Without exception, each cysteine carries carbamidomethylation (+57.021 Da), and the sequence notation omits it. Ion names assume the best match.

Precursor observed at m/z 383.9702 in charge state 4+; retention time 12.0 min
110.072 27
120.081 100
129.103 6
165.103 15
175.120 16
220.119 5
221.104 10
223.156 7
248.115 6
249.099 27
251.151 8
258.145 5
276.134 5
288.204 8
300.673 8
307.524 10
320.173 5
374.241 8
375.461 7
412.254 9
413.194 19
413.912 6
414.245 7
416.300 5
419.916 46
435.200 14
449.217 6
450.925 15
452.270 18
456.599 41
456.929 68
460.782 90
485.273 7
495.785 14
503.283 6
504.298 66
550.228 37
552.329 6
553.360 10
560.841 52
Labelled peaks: 120.081 imm. F, 460.782 y7(2+), 504.298 y8(2+), 560.841 y9(2+), 419.916 y10(3+), 110.072 imm. H, 413.194 b3, 452.270 y7-NH3(2+), 175.120 y1, 495.785 y8-NH3(2+), 307.524 y7(3+), 553.360 y4, 412.254 y6(2+), 251.151 int. HL, 288.204 y2, 223.156 int. HL-CO, 552.329 y9-NH3(2+), 416.300 y3, 276.134 b2
Peptide matches: {"FQHLSPNRHKIR": "99%"}
Elemental formula: C68H109N25O16; Explained intensity: 63%; Backbone bonds with an ion: 9 of 11; Protein match: Ankyrin repeat domain-containing protein 55 (ANKRD55, Q3KP44); Position in protein: 547-558; Organism: Homo sapiens; Observed mass: 1531.852 Da; Residues the ladder does not order: F1-Q2, N7-R8

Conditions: Sample source (organism): Homo sapiens. Spectra were acquired by HCD fragmentation.